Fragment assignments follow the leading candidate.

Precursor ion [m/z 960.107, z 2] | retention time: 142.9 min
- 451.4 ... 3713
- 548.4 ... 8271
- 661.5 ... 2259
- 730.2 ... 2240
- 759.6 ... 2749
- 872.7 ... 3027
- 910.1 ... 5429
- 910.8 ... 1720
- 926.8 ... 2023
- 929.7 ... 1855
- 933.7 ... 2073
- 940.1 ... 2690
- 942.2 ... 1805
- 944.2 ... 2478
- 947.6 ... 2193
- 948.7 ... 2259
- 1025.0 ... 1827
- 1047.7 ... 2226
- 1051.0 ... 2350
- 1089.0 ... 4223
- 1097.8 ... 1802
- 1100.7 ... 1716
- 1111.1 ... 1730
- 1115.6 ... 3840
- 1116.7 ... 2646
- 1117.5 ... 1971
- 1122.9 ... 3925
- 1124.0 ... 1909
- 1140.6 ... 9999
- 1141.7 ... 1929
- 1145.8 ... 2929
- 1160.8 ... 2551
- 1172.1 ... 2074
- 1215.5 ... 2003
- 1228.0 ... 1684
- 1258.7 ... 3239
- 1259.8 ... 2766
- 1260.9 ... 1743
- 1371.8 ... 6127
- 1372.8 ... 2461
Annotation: 451.4 = y1 | 548.4 = y2 | 661.5 = y3 | 759.6 = b4 | 872.7 = b5 | 1047.7 = y7 | 1145.8 = b8 | 1160.8 = y8 | 1258.7 = b9 | 1259.8 = y9 | 1260.9 = y9 isotope | 1371.8 = b10 | 1372.8 = b10 isotope
What it could be:
1. (+304.21)-LLEVLSGEILPK(+304.21) | near certain, 99%
PTMs: a TMTpro tag on the N-terminus and a TMTpro tag on K12
Elemental formula: C77[13C]14H157N15[15N]4O24
Calculated monoisotopic mass: 1918.2000 Da
Matched intensity: 38%
Protein: Spectrin beta chain, non-erythrocytic 2 (SPTBN2, O15020)
Precursor neutral mass: 1918.199 Da

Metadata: Origin (species): Homo sapiens. Sample details: strain: HEK293T; material: cultured cells; extract: AHA-labelled newly synthesized proteins, streptavidin enrichment. Peptides were generated by digestion with trypsin. MS instrument: Orbitrap Fusion Lumos | fragmentation: CID. Low-resolution MS/MS; allow 0.5 m/z on fragment masses.